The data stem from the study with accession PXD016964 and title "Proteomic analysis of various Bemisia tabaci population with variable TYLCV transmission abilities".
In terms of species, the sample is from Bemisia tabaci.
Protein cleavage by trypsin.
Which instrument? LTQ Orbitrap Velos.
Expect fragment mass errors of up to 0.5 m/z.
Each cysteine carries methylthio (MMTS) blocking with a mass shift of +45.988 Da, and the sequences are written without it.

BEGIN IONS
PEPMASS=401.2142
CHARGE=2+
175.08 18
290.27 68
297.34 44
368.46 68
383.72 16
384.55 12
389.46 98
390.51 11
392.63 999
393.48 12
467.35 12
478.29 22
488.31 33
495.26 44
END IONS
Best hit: QGQVVDR (prob. 99%)
Molecular formula: C32H56N12O12 | Calculated monoisotopic mass: 800.4141 Da | Error: -0.3 ppm | Backbone bonds with an ion: 3 of 6 | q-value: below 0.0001
Peak assignments: y(2) (290.27) | y(3) (389.46) | y(4) (488.31) | b(3)-NH3 (297.34) | b(5)-NH3 (495.26) | precursor-H2O²⁺ (392.63) | y(3) isotope (390.51)